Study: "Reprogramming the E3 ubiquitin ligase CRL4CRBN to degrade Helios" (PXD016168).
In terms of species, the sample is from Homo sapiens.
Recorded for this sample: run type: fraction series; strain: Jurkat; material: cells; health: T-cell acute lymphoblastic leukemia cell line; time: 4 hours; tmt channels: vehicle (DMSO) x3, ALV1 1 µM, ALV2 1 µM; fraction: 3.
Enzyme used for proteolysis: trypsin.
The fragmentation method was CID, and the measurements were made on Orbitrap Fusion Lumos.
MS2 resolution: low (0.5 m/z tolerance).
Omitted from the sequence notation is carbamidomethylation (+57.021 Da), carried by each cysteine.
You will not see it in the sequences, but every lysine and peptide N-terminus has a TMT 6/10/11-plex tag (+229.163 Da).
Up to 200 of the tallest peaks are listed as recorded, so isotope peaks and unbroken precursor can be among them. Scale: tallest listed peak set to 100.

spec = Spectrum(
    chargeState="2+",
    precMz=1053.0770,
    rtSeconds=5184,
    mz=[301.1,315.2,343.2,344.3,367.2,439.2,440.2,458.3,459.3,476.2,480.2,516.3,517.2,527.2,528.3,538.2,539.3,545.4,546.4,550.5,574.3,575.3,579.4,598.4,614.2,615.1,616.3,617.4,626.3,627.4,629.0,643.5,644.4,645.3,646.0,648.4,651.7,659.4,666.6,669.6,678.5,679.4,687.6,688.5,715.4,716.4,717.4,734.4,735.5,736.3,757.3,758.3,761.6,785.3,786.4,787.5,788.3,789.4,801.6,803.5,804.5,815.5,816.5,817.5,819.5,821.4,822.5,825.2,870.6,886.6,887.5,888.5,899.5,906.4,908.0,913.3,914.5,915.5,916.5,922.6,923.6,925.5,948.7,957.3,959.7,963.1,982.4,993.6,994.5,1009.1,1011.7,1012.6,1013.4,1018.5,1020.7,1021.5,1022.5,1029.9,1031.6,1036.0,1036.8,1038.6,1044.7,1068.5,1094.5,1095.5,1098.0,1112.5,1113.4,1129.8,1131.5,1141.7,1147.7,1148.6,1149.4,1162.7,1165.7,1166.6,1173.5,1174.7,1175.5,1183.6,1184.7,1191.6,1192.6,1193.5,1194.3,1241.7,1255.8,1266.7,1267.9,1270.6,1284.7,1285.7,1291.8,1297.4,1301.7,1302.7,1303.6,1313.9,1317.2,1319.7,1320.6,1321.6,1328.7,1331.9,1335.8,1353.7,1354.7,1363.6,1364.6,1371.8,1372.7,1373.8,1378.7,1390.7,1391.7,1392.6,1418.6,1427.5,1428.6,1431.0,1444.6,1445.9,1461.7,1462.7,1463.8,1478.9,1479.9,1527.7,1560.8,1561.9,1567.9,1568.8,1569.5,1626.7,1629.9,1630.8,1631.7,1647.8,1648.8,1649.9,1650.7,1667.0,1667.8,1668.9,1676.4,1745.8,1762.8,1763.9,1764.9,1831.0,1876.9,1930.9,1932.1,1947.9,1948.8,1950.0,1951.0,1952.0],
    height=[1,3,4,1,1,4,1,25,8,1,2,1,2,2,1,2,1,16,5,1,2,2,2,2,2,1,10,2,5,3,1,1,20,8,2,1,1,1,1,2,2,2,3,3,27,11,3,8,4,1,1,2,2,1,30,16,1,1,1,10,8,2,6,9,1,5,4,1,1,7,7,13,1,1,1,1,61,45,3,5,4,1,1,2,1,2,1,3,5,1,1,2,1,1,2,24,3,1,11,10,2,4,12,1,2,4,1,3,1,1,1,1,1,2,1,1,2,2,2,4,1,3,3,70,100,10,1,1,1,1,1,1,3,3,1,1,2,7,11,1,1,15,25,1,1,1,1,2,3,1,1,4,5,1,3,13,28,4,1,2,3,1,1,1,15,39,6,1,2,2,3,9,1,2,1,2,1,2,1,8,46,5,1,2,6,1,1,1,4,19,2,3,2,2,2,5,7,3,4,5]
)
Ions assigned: 439.2 y3; 734.4 y6; 821.4 y7; 922.6 y8; 1191.6 y11; 1319.7 y12; 1390.7 y13; 1461.7 y14; 1560.8 y15; 1647.8 y16; 343.2 b1; 458.3 b2; 545.4 b3; 644.4 b4; 715.4 b5; 786.4 b6; 914.5 b7; 1112.5 b9; 1183.6 b10; 1284.7 b11; 1371.8 b12; 1667.0 b15; 803.5 y7-18; 1173.5 y11-18; 1302.7 y12-17; 1372.7 y13-18; 626.3 b4-18; 994.5 b8-17; 1095.5 b9-17; 1353.7 b12-18; 1354.7 b12-17; 1648.8 b15-18; 315.2 a1; 517.2 a3; 616.3 a4; 886.6 a7; 440.2 y3 iso1; 459.3 b2 iso1; 546.4 b3 iso1; 645.3 b4 iso1; 735.5 y6 iso1; 787.5 b6 iso1; 915.5 b7 iso1; 1113.4 b9 iso1; 1373.8 y13-18 iso1
Top hit: IDSVAAQPTATSPVVYTR
Estimated confidence: confident
Modified residues: only the fixed ones | Elemental formula: C90[13C]4H154N23[15N]O30 | Calculated monoisotopic mass: 2104.1367 Da | Taxon: Homo sapiens